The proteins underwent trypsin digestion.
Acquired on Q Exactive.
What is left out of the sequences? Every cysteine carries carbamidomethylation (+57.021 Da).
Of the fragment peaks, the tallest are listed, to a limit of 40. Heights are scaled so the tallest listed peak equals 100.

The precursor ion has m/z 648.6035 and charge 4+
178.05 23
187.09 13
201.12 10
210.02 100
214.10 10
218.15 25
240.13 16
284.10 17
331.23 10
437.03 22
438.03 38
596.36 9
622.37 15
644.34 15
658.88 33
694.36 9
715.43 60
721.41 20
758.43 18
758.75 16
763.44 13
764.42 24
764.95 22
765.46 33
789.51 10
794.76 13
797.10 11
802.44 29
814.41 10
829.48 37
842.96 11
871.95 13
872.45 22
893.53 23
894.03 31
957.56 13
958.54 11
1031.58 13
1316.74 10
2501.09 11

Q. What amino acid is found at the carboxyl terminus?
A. Lysine, K.

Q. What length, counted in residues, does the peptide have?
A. The peptide is 22 residues long.

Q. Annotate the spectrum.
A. y2 at 218.15; y3 at 331.23; y12 at 1316.74; y12²⁺ at 658.88; y13²⁺ at 715.43; y14²⁺ at 764.95; y15²⁺ at 829.48; y16²⁺ at 893.53; y17²⁺ at 957.56; y19³⁺ at 721.41; y20³⁺ at 764.42; y21³⁺ at 802.44; y2-NH3 at 201.12; b2-NH3 at 284.10; prec-NH3⁴⁺ at 644.34; y14²⁺ isotope at 765.46; y16²⁺ isotope at 894.03

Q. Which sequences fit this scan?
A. WNETFQKEVIGSRLETTQLLAK
Estimated probability: 0.99
Also possible: n/a

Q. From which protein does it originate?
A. Epimerase family protein SDR39U1 (SDR39U1, Q9NRG7, Homo sapiens), residues 70 to 91.